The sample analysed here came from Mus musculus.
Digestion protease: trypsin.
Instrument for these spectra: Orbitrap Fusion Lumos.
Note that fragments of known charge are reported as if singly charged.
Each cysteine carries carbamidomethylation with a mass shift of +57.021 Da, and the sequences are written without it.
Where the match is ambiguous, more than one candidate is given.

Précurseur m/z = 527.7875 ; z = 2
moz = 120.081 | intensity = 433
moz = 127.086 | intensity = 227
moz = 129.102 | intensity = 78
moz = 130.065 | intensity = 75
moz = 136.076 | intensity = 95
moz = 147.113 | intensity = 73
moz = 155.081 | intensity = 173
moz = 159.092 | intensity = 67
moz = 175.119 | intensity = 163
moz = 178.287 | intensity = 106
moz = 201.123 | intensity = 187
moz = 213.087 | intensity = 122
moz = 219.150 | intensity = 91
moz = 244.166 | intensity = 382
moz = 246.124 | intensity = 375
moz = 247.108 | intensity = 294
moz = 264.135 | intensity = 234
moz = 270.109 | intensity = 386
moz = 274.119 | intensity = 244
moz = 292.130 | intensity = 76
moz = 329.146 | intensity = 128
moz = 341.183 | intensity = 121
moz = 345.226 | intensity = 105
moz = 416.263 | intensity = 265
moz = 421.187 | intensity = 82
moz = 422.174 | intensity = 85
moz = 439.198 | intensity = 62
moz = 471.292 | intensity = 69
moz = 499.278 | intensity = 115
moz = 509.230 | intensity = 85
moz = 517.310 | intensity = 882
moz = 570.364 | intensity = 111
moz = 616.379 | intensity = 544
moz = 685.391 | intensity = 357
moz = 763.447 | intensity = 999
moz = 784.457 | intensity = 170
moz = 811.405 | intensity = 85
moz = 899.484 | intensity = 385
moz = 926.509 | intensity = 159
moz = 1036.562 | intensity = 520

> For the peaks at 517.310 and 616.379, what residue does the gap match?
The interval measures 99.069 and matches valine (V), residue mass 99.068.

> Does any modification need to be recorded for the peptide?
None to report.

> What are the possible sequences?
QYFVTAGLR [very high, 99%]

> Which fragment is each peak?
120.081: F immonium | 136.076: Y immonium | 175.119: y1 | 201.123: internal VT | 264.135: a2 | 274.119: b2-18 | 292.130: b2 | 345.226: y3 | 416.263: y4 | 421.187: b3-18 | 422.174: b3-17 | 439.198: b3 | 517.310: y5 | 616.379: y6 | 763.447: y7 | 926.509: y8